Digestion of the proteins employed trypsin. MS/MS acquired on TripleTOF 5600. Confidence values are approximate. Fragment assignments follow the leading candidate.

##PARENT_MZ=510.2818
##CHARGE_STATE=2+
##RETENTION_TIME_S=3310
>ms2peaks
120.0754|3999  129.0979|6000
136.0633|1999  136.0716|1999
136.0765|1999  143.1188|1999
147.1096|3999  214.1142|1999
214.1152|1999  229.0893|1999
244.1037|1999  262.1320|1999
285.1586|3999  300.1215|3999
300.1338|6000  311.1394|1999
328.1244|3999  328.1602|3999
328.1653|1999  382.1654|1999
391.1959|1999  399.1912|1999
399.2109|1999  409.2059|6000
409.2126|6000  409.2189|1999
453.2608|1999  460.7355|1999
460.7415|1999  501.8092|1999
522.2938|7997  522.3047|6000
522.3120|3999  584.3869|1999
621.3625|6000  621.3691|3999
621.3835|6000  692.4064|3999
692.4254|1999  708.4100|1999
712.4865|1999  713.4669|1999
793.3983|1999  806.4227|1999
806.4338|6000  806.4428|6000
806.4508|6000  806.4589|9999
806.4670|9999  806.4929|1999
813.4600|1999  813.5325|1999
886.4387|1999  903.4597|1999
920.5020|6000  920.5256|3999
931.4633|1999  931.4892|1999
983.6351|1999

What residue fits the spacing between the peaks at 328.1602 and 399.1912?
The observed gap, 71.0310, agrees with the residue mass of alanine (A), 71.0371.

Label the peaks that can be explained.
409.2059 -> y3+ +FDK, 522.2938 -> y4+ +L, 621.3625 -> y5+ +V, 692.4064 -> y6+ +A, 806.4428 -> y7+ +N, 920.5020 -> y8+ +N, 460.7415 -> y8++, 214.1152 -> b2+ +VN, 328.1602 -> b3+ +N, 399.1912 -> b4+ +A, 391.1959 -> y3-H2O+, 903.4597 -> y8-NH3+, 311.1394 -> b3-NH3+, 382.1654 -> b4-NH3+

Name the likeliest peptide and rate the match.
VNNAVLFDK
Confidence: 99%
Lower-ranked matches: none in contention

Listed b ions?
b2, b3 and b4.

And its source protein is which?
40S ribosomal protein S25 (CHLRE_08g382500v5, A8IZ36), residues 36 to 44.